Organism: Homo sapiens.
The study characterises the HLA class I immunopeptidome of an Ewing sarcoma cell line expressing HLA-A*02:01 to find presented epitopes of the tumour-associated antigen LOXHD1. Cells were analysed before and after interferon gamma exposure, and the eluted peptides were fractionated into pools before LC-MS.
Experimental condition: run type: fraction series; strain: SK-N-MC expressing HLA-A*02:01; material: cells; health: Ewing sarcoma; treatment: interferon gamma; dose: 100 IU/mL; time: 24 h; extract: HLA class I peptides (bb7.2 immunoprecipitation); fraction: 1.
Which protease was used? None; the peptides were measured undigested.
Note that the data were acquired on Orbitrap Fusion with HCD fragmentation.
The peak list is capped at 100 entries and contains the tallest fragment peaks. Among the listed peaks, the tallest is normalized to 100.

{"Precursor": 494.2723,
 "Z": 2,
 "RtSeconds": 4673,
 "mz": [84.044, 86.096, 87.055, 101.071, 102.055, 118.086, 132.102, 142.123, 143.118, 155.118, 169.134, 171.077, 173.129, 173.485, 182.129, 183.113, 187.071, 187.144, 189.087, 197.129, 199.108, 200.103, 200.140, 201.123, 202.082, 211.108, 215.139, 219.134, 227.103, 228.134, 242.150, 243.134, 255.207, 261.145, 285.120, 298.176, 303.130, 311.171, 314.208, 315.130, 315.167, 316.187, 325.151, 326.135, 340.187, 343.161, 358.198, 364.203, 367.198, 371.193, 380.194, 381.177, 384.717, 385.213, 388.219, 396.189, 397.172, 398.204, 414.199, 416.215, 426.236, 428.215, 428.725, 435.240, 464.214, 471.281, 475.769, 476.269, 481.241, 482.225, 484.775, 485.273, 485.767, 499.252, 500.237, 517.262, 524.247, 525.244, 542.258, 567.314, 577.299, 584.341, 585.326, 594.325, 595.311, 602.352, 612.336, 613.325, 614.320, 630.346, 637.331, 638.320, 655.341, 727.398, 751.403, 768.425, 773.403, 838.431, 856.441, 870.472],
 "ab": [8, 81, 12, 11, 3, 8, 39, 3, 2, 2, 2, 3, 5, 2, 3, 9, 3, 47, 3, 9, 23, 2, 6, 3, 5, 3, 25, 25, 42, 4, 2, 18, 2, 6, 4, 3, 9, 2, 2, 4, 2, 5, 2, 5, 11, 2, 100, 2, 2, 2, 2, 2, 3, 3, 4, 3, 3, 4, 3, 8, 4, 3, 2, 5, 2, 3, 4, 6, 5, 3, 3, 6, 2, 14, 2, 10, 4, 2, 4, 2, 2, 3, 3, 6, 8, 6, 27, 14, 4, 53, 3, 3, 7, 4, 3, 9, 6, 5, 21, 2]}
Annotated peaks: 132.102 is y1 +I | 261.145 is y2 +E | 358.198 is y3 +P | 471.281 is y4 +I | 585.326 is y5 +N | 773.403 is y7 +TS | 215.139 is b2 +TL | 316.187 is b3 +T | 517.262 is b5 +SN | 630.346 is b6 +I | 727.398 is b7 +P | 856.441 is b8 +E | 243.134 is y2-H2O | 340.187 is y3-H2O | 567.314 is y5-H2O | 197.129 is b2-H2O | 298.176 is b3-H2O | 385.213 is b4-H2O | 499.252 is b5-H2O | 500.237 is b5-NH3 | 612.336 is b6-H2O | 613.325 is b6-NH3 | 838.431 is b8-H2O | 187.144 is a2 | 602.352 is a6 | 171.077 is internal TS-H2O | 189.087 is internal TS | 199.108 is internal PE-CO | 200.140 is internal NI-CO | 202.082 is internal SN | 227.103 is internal PE | 228.134 is internal NI | 285.120 is internal TSN-H2O | 303.130 is internal TSN | 315.167 is internal SNI | 416.215 is internal LTSN | 84.044 is imm E-H2O | 86.096 is imm L/I | 87.055 is imm N | 102.055 is imm E
Ranking:
1) TLTSNIPEI (confident)
Chemical formula: C43H74N10O16
Precursor error: +1.6 ppm
Precursor neutral mass: 986.530 Da